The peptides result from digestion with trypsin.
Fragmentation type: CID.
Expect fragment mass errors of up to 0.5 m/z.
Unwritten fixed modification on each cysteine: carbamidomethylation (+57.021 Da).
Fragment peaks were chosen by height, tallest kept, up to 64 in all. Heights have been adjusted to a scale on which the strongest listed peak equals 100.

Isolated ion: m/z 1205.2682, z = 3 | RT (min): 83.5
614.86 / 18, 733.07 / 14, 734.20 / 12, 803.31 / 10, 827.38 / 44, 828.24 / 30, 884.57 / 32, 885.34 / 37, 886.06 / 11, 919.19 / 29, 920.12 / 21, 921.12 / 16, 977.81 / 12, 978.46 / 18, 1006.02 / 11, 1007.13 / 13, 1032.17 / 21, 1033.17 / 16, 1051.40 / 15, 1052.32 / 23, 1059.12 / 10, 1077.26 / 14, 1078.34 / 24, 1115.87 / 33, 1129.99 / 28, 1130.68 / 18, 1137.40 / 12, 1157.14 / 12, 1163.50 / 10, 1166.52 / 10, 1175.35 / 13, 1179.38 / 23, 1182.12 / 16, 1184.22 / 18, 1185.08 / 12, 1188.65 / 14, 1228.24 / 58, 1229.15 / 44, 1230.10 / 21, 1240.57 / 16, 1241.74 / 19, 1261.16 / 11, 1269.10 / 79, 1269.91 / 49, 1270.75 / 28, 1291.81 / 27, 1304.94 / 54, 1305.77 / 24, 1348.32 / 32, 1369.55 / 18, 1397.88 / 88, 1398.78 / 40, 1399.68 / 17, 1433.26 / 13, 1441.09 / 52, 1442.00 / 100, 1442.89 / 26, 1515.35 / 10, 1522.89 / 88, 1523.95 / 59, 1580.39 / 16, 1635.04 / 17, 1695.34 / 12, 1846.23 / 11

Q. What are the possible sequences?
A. LITELYSGEAGSYQFWDPSKLPVLGECNIGAAK
Confidence: very strong
Next best: nothing close

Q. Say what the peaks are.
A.
mz,ion
1397.88,y26^2+
1522.89,y28^2+
1269.10,y23^2+
1304.94,y24^2+
1441.09,y27^2+ or b26^2+
827.38,y16^2+
885.34,y17^2+
1115.87,y20^2+
1348.32,b24^2+
919.19,y9
1129.99,y31^3+
1291.81,b23^2+
920.12,y9 M+1
614.86,y12^2+
1369.55,y25^2+
1635.04,b29^2+ or y30-H2O^2+
1240.57,y22^2+
1051.40,y19^2+
977.81,y18^2+
1137.40,b20^2+

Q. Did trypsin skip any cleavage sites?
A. The count is 1, after K20.

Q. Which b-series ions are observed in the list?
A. b20, b23 and b24.

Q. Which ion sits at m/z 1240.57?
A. The peak at m/z 1240.57 comes from y22^2+, that is, the last 22 residues (SYQFWDPSKLPVLGECNIGAAK), charge 2+.